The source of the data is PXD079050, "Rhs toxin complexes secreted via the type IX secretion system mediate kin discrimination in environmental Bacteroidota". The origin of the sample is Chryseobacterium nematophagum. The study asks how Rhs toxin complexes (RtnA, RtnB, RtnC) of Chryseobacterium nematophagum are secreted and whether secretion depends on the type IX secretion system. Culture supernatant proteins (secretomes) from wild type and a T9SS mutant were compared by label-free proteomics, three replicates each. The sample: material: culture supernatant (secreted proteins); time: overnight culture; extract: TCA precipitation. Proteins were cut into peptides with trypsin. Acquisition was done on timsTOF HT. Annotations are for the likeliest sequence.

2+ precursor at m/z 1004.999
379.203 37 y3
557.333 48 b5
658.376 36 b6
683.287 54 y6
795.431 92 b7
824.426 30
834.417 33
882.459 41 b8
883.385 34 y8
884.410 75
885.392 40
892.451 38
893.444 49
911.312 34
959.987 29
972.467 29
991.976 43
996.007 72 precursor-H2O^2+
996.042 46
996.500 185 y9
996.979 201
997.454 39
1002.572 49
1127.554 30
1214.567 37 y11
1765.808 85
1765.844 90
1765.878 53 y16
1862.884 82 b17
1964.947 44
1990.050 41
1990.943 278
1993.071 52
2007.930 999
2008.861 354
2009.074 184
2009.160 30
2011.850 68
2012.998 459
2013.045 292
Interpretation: KDLSLTHSMISLGSC[Carbamidomethyl]TMK
Match probability: 0.99
Calculated mass: 2007.9792 Da; Cleavages seen: 10 of 17; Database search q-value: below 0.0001; Organism: Chryseobacterium nematophagum